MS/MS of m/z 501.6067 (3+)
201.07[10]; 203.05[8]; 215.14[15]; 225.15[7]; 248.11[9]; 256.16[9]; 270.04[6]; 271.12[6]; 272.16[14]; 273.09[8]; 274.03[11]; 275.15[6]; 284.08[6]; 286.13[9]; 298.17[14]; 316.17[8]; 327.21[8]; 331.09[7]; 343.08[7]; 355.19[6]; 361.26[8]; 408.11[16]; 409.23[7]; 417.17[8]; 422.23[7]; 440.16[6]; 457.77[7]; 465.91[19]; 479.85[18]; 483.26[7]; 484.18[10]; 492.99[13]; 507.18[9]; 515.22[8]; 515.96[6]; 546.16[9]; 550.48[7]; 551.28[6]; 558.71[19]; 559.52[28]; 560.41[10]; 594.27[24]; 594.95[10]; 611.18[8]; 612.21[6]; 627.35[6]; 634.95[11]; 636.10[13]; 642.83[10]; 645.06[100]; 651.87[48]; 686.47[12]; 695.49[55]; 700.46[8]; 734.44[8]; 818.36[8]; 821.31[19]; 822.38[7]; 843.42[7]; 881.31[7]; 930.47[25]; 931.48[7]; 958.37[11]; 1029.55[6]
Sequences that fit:
  LSDASVSK(+70.04)VEIER	0.80
Identified fragments:
- 201.07: b2
- 286.13: y2-H2O
- 298.17: b3-H2O
- 316.17: b3
- 417.17: y3
- 422.23: y6++
- 465.91: y7++
- 515.22: y8++
- 546.16: y4
- 558.71: y9++
- 594.27: y10++
- 627.35: y5-H2O
- 642.83: y11-H2O++
- 645.06: y5
- 651.87: y11++
- 686.47: y12-H2O++
- 695.49: y12++
- 843.42: y6
- 930.47: y7
- 931.48: y7 isotope
- 1029.55: y8

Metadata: Organism: Bacillus subtilis subsp. subtilis NCIB 3610 = ATCC 6051 = DSM 10. Experimental condition: strain: NCIB 3610; material: pellicle biofilm cells; time: 28 h. The proteins were cleaved with trypsin. Precursor fragmentation: HCD. The fragment scans are low resolution (about ±0.5 m/z).